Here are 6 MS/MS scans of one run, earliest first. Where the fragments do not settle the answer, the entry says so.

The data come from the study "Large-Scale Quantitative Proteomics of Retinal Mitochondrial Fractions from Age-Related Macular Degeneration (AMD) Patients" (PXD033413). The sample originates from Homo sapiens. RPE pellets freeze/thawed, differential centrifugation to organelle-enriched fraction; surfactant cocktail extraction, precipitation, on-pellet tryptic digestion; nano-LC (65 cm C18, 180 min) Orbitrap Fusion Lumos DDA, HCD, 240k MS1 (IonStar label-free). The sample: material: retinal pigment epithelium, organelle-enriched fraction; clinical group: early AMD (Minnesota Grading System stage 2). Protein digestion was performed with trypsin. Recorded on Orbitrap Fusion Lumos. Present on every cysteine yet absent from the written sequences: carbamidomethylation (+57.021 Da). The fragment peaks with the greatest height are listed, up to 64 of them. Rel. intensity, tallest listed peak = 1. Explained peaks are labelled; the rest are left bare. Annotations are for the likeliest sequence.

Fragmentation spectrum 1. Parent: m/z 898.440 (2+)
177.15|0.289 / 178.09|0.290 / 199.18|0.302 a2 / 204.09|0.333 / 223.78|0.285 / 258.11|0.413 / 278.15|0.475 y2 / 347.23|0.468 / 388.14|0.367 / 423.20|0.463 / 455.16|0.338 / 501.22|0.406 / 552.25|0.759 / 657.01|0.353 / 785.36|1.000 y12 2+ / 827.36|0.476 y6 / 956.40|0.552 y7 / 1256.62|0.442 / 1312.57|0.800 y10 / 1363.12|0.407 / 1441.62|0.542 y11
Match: LIKEDQLEYQEEMK (90%)
Modifications: none
Share of listed intensity explained: 42%
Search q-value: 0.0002
Source protein: Dedicator of cytokinesis protein 9 (DOCK9, Q9BZ29)
Order not shown by the fragments: D5-L7, Y9-E12, M13-K14

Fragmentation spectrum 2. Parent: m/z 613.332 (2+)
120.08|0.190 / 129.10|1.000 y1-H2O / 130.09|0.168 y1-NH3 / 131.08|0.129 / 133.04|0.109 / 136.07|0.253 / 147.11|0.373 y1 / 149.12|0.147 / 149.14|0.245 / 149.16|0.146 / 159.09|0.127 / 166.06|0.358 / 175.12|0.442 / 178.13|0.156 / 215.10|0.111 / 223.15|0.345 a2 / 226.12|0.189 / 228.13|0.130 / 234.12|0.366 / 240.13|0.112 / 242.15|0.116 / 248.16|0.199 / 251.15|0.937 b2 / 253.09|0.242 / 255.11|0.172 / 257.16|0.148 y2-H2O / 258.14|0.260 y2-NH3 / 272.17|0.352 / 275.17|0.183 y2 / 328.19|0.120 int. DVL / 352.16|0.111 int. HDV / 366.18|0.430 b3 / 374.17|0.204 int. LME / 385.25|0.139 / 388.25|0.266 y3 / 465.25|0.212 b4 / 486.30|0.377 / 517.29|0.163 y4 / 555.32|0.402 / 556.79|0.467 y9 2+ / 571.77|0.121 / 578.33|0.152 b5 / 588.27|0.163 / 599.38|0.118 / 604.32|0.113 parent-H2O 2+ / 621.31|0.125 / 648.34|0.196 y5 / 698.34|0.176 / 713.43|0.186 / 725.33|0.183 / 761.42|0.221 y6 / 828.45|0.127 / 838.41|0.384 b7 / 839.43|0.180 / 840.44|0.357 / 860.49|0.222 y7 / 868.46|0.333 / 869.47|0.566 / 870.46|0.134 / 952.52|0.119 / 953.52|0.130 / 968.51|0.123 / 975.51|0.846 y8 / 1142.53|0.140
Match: LHDVLMELQK (99%)
Modifications: none
Share of listed intensity explained: 47%
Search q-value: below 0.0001
Source protein: Utrophin (UTRN, P46939)
Order not shown by the fragments: none

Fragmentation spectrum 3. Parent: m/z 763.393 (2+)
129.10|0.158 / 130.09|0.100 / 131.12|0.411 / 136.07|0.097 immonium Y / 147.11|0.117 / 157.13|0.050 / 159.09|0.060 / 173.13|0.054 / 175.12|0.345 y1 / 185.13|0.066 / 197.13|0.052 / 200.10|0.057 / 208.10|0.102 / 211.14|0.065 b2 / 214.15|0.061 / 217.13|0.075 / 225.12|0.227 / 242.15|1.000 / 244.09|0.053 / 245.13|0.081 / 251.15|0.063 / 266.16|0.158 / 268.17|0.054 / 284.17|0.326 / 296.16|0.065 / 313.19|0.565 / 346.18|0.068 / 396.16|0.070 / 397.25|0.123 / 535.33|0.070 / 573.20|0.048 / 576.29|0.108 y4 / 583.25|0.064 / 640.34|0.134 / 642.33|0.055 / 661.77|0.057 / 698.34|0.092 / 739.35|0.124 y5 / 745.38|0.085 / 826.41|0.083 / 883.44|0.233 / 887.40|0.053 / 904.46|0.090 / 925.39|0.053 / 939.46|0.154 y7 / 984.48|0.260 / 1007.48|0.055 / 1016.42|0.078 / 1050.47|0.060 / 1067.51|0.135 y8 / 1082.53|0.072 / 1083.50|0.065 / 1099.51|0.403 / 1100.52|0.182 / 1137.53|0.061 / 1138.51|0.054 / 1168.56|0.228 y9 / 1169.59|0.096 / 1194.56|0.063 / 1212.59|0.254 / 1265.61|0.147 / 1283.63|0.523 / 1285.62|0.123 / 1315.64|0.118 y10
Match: LPFTQSIYTHYR (95%)
Modifications: none
Share of listed intensity explained: 15%
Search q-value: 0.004
Source protein: Trafficking protein particle complex subunit 14 (TRAPPC14, Q8WVR3)
Order not shown by the fragments: L1-P2, S6-I7, T9-Y11
Likely co-fragmented peptide: LQALDTGWNELHK [z=2] - 147.11 (y1), 242.15 (b2), 284.17 (y2), 313.19 (b3), 397.25 (y3), 640.34 (y5), 826.41 (y6), 883.44 (y7), 984.48 (y8), 1099.51 (y9), 1212.59 (y10), 1283.63 (y11)

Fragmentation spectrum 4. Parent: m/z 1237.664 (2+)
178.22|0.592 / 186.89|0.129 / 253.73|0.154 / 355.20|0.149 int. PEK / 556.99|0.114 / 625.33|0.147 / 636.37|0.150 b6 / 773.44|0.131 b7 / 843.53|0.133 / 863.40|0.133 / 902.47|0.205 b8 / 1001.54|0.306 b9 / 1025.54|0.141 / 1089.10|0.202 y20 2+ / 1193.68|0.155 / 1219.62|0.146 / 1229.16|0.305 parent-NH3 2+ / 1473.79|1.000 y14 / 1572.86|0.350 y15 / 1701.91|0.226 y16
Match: APEKPLHEVPSGNSLLSSETILR (60%)

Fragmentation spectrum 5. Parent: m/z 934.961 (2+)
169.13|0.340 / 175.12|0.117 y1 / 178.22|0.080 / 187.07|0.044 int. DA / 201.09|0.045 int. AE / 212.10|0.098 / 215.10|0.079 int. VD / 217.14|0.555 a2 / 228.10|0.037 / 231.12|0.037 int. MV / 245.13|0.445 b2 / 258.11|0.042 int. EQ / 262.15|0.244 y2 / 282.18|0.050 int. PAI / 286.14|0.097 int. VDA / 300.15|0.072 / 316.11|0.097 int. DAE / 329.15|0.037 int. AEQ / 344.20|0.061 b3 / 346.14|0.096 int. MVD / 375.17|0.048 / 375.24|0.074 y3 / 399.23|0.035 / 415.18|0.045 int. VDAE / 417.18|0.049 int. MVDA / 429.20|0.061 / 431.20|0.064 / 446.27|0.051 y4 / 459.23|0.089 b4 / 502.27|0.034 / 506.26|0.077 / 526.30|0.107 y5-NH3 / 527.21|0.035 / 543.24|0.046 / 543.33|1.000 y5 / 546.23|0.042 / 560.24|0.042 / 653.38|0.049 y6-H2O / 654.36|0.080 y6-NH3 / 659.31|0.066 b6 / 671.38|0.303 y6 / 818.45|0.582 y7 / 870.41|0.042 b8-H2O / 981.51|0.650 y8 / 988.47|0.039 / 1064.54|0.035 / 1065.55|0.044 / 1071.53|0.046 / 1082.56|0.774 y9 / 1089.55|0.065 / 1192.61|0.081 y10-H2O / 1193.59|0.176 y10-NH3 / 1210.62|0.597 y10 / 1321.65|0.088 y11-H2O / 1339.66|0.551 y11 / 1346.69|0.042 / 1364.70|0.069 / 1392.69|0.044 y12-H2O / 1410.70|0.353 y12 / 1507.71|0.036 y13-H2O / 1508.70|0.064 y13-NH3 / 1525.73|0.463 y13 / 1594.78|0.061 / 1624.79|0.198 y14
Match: LMVDAEQTYFQPAISR (99%)
Modifications: none
Share of listed intensity explained: 85%
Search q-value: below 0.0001
Source protein: Proline dehydrogenase 1, mitochondrial (PRODH, O43272)
Order not shown by the fragments: L1-M2

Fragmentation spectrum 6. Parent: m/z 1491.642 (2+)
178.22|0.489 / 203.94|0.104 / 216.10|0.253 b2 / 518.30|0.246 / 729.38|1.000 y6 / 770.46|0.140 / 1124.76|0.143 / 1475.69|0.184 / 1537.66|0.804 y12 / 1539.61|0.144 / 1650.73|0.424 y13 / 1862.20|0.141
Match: SQMYSTDYDQILPDCYSWPEEVQK (60%)